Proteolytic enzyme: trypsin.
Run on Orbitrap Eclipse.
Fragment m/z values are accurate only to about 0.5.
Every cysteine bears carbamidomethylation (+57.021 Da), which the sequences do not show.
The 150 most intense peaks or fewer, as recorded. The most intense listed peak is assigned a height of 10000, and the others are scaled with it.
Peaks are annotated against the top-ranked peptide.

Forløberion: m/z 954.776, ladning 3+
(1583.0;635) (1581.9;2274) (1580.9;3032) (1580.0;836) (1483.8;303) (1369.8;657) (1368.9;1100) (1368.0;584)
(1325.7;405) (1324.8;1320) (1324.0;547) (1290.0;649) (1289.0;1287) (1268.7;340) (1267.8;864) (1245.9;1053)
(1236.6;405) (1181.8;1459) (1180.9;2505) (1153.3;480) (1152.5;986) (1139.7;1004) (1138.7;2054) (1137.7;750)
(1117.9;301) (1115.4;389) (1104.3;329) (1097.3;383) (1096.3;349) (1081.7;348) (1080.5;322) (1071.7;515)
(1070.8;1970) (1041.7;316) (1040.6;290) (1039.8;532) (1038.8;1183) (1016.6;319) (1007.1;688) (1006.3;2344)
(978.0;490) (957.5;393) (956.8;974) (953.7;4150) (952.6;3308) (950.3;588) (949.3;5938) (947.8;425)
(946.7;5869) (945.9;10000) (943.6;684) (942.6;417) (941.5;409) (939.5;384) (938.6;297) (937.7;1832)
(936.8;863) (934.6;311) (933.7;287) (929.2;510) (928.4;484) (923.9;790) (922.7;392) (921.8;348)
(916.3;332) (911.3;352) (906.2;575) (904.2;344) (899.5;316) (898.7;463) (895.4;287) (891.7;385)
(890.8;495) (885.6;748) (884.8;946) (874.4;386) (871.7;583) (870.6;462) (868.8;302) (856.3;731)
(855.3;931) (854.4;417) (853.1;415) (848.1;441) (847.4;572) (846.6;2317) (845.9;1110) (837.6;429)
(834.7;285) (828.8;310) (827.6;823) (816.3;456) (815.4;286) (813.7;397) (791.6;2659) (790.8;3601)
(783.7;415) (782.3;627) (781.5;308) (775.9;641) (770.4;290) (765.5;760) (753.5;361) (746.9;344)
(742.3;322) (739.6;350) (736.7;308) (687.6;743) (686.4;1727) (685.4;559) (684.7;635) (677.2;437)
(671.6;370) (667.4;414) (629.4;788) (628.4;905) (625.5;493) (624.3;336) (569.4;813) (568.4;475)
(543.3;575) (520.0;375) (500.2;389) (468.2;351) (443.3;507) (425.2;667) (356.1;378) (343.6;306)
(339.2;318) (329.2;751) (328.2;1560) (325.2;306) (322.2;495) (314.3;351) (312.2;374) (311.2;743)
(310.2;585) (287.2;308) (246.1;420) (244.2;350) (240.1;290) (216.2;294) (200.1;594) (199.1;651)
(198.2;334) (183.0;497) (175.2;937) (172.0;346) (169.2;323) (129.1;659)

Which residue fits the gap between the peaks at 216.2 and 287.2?
The distance between the peaks is 71.0, which fits the residue mass of alanine (A), 71.0.

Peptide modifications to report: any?
The answer is no.

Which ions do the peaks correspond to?
175.2,y1
246.1,y2
686.4,y6
870.6,y8
941.5,y9
1038.8,y10
827.6,y16^2+
884.8,y18^2+
1006.3,y21^2+
1070.8,y22^2+
1180.9,y24^2+
1289.0,y26^2+
216.2,b2
287.2,b3
1152.5,b12
952.6,b20-18^2+
687.6,y6 13C
1039.8,y10 13C

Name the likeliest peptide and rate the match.
QSASEGYEGGEGGRGEGSEPAALPTLEAR 99%

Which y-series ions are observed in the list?
y1, y2, y6, y8, y9, y10, y16, y18, y21, y22, y24 and y26.